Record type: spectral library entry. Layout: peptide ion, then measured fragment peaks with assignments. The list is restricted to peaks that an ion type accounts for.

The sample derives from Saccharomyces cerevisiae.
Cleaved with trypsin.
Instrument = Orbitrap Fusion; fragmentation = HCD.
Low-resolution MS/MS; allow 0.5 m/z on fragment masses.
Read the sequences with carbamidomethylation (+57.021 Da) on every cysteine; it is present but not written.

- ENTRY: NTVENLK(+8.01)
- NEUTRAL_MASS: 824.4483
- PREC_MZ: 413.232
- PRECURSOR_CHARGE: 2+
Product m/z | I | assignment
--- | --- | ---
137.06 | 776 | y1-H2O
155.03 | 573 | y1
188.07 | 443 | a2
198.04 | 162 | b2-H2O
199.07 | 200 | b2-NH3
216.02 | 324 | b2
268.20 | 345 | y2
297.10 | 250 | b3-H2O
365.22 | 154 | y3-NH3
382.19 | 519 | y3
511.26 | 999 | y4
610.34 | 552 | y5
611.27 | 257 | y5 isotope
Confidence: 0.99

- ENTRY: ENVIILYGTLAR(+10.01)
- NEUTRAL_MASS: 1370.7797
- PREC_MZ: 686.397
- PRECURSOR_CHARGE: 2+
Product m/z | I | assignment
--- | --- | ---
135.99 | 67 | Y immonium
185.10 | 154 | y1
226.03 | 204 | b2-H2O
244.06 | 572 | b2
256.12 | 74 | y2
315.20 | 50 | a3
325.06 | 392 | b3-H2O
343.12 | 642 | b3
428.23 | 55 | a4
438.17 | 210 | b4-H2O
456.23 | 241 | b4
457.22 | 82 | b4 isotope
470.26 | 82 | y4
527.33 | 441 | y5
528.23 | 57 | y5 isotope
551.20 | 67 | b5-H2O
552.41 | 87 | b5-NH3
569.28 | 108 | b5
570.23 | 51 | b5 isotope
690.32 | 651 | y6
691.33 | 192 | y6 isotope
803.46 | 957 | y7
804.41 | 329 | y7 isotope
845.40 | 65 | b7
916.54 | 999 | y8
917.53 | 488 | y8 isotope
1029.66 | 562 | y9
1030.59 | 310 | y9 isotope
1128.64 | 70 | y10
1129.70 | 62 | y10 isotope
Confidence: 0.99